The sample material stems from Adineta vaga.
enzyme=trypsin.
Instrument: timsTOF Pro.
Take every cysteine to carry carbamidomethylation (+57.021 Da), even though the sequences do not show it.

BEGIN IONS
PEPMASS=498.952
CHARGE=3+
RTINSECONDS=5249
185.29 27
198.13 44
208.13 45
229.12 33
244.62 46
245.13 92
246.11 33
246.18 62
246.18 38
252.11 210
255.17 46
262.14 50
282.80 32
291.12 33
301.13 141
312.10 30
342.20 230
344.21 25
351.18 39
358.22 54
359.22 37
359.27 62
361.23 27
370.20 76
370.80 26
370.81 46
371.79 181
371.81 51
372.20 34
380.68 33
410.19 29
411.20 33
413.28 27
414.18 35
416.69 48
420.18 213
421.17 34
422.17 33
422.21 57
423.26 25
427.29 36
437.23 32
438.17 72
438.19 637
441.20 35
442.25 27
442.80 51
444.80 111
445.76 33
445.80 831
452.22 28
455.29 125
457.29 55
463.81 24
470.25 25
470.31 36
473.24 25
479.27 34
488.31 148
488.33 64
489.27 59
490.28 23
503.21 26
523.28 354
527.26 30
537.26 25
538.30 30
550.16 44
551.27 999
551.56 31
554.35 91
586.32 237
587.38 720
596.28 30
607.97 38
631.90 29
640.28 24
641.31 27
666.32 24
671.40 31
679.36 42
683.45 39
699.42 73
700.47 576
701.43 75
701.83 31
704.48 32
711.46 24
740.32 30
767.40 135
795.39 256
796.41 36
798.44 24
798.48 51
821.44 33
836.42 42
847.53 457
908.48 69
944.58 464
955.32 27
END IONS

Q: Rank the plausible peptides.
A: {"HNWLPFIVELVK": "99%"}

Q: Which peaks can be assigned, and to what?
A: 551.27 = b4 | 587.38 = y5 | 438.19 = b3 | 700.47 = y6 | 944.58 = y8 | 847.53 = y7 | 523.28 = a4 | 795.39 = b6 | 586.32 = int PFIVE | 342.20 = int IVE | 420.18 = b3-H2O | 252.11 = b2 | 488.31 = y4 | 301.13 = int NW | 767.40 = a6 | 455.29 = int IVEL | 245.13 = int PF | 908.48 = b7 | 359.27 = y3 | 489.27 = int FIVE | 246.18 = y2 | 229.12 = int VE | 410.19 = a3

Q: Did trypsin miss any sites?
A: The peptide contains none.